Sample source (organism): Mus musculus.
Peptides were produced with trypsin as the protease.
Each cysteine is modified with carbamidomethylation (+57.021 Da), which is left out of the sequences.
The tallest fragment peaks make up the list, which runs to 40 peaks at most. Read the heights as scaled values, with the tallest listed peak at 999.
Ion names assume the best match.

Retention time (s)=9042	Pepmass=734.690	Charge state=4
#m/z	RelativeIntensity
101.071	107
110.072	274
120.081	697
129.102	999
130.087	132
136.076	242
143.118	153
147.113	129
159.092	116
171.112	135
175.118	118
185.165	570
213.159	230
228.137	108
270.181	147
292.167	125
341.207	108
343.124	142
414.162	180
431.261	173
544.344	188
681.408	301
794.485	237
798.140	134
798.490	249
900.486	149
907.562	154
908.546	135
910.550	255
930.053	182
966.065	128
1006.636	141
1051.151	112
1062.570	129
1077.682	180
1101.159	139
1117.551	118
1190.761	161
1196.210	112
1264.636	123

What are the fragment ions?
{"y1 +K": 147.11, "y4 +GNL": 431.26, "y5 +L": 544.34, "y6 +H": 681.41, "y6++": 341.21, "y7 +L": 794.49, "y8 +I": 907.56, "y9 +V": 1006.64, "y10 +A": 1077.68, "y11 +L": 1190.76, "y21++": 1196.21, "y24+++ +GFK": 908.55, "b2 +VI": 213.16, "b3 +G": 270.18, "b8": 900.49, "b16++": 930.05, "b21+++": 798.14, "y1-H2O": 129.10, "y1-NH3": 130.09, "a2": 185.17, "int(IG-CO)": 143.12, "int(IG)": 171.11, "int(YK)": 292.17, "immonium Q": 101.07, "immonium H": 110.07, "immonium F": 120.08, "immonium Y": 136.08}

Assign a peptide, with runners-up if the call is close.
VIGFKPEEIQTVYKILAVILHLGNLK
Est. probability: 99%

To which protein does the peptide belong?
Unconventional myosin-Id (Myo1d, Q5SYD0), residues 256 to 281.

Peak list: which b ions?
b2, b3, b8, b16 and b21.